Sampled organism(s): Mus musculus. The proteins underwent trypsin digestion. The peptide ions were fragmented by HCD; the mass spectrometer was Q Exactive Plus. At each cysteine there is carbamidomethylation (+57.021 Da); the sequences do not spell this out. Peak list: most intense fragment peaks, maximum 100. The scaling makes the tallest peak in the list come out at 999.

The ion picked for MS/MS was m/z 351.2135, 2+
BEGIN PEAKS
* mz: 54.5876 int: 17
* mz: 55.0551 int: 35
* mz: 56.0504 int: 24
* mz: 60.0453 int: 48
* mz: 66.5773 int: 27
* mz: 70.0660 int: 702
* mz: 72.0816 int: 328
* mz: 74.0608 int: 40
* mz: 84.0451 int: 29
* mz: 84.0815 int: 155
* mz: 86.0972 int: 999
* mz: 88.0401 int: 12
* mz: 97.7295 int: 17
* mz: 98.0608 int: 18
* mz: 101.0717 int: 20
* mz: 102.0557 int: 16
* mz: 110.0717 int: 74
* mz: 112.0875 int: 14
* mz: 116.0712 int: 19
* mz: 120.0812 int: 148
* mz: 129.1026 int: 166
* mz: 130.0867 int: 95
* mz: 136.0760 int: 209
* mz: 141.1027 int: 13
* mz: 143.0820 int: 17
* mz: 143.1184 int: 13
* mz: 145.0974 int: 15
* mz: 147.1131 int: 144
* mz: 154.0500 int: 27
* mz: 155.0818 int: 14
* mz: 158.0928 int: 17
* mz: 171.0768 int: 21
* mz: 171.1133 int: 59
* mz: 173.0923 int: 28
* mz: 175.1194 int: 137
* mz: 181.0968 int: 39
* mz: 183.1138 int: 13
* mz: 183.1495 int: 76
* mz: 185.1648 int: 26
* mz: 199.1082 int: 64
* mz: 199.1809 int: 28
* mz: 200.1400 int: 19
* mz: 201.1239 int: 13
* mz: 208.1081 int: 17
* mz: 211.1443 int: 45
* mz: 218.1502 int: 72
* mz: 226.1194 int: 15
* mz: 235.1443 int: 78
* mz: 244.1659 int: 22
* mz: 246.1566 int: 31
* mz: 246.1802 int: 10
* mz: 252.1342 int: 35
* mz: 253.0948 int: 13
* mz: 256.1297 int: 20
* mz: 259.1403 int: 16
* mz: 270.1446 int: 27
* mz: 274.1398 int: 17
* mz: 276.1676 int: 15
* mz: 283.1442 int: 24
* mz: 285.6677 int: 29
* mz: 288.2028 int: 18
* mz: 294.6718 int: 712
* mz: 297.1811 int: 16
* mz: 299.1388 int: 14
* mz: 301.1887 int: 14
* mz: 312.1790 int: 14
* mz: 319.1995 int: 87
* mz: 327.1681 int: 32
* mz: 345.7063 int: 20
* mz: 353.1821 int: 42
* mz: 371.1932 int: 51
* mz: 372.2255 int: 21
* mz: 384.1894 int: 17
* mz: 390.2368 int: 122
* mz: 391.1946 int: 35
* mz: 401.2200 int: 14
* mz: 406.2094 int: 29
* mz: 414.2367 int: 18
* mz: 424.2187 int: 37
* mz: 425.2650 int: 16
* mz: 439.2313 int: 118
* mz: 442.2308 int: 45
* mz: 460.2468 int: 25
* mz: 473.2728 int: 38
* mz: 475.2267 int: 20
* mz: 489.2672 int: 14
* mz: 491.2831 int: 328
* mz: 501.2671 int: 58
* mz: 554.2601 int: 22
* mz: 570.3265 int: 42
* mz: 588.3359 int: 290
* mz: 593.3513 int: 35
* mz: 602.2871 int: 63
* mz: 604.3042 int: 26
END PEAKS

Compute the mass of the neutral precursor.
Subtract 1.00728 from the m/z and multiply the result by 2: 700.412 Da.

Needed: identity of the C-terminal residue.
Lysine, written K.

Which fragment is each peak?
- 70.0660: P immonium
- 74.0608: T immonium
- 84.0815: K-NH3 immonium
- 86.0972: L/I immonium
- 129.1026: y1-H2O
- 130.0867: y1-NH3
- 145.0974: int TA-CO
- 147.1131: y1
- 155.0818: int TA-H2O
- 171.1133: int PT-CO
- 173.0923: int TA
- 181.0968: int PT-H2O
- 183.1495: a2
- 199.1082: int PT
- 200.1400: y2-H2O
- 201.1239: y2-NH3
- 211.1443: b2
- 218.1502: y2
- 252.1342: int PTA-H2O
- 256.1297: int TAT-H2O
- 270.1446: int PTA
- 274.1398: int TAT
- 285.6677: y6-H2O++
- 294.6718: y6++
- 301.1887: y3-H2O
- 319.1995: y3
- 371.1932: int PTAT
- 372.2255: y4-H2O
- 390.2368: y4
- 442.2308: int PTATA
- 473.2728: y5-H2O
- 491.2831: y5
- 570.3265: y6-H2O
- 588.3359: y6

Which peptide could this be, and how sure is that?
LPTATAK (almost certain, 99%)

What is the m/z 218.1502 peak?
At m/z 218.1502: y2, corresponding to the last 2 residues (AK), charge 1+.

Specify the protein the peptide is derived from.
A-type potassium channel modulatory protein DPP6 (Dpp6, Q9Z218), residues 792 to 798.

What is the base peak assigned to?
That's L/I immonium at m/z 86.0972, in other words the immonium ion of leucine or isoleucine.

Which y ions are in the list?
y1, y2, y3, y4, y5 and y6.